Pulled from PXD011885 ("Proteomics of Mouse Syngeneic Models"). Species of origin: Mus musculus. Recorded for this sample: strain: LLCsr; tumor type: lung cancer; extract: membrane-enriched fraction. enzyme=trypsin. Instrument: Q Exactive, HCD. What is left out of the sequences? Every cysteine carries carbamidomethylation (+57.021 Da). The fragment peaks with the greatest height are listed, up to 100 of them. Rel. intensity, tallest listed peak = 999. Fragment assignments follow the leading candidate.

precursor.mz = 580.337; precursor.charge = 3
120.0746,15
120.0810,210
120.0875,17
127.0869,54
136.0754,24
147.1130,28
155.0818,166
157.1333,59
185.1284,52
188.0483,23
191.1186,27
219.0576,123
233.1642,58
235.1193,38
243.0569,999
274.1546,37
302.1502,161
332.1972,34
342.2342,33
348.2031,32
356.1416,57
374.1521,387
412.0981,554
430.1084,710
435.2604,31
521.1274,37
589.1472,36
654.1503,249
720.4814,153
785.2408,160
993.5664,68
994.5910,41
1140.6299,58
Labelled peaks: 120.0810 = Imm-F; 127.0869 = a2; 147.1130 = y1; 155.0818 = b2; 274.1546 = a3; 302.1502 = b3; 720.4814 = y6; 993.5664 = y9; 1140.6299 = y10
Candidate: GPFIAIFASDPHIIIK, probable
Modified residues: none
Elemental formula: C85H131N19O20
Calculated mass: 1737.9818 Da
Bond coverage: 6 of 15
Precursor neutral mass: 1737.989 Da